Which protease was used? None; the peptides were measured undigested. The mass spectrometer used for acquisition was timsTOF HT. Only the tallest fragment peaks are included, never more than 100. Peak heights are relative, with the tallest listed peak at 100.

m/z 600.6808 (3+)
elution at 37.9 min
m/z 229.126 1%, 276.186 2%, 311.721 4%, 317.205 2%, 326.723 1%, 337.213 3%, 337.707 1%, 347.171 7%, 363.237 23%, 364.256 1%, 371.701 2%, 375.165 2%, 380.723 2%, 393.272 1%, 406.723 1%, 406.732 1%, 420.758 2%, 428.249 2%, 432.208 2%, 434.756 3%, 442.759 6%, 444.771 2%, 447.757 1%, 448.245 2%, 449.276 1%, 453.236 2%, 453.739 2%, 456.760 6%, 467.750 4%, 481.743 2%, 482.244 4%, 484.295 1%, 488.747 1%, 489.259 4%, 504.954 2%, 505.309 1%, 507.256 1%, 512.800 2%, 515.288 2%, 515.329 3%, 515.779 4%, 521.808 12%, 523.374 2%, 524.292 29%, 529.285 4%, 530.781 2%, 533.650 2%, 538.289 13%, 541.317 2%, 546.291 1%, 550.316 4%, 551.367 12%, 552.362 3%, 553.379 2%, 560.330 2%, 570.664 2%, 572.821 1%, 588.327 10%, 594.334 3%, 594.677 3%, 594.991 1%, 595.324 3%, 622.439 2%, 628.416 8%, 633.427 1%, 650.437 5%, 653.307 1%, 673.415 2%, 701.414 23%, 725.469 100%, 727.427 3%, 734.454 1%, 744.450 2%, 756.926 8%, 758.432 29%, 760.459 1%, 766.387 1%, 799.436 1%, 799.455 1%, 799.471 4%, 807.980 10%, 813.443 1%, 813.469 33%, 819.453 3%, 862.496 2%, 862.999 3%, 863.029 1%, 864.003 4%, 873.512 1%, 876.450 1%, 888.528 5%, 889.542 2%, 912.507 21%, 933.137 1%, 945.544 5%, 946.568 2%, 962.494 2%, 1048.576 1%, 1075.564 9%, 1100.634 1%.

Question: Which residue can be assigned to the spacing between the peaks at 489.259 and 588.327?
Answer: Gap of 99.068 observed, consistent with residue mass 99.068 for valine (V).

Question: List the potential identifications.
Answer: GQFRVIGPGYPIRALVG
Probability correct: 0.99
Runners-up: -

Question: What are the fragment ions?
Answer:
mz,ion
725.469,y7
813.469,b15²⁺
758.432,b7
701.414,b6
363.237,y7²⁺
912.507,b9
538.289,b10²⁺
551.367,int. PIRAL
521.808,y10²⁺
588.327,b5
807.980,y15²⁺
1075.564,b10
628.416,y6
756.926,b14²⁺
456.760,b9²⁺
945.544,y9
650.437,int. PIRALV
888.528,y8
489.259,b4
550.316,y11²⁺
529.285,b10-H2O²⁺
799.471,y15-NH3²⁺
515.329,y5
594.677,precursor-H2O³⁺
862.999,b16²⁺
673.415,a6
444.771,y8²⁺
448.245,b9-NH3²⁺
560.330,a5
428.249,b8²⁺
375.165,int. GPGY
734.454,y14²⁺
447.757,b9-H2O²⁺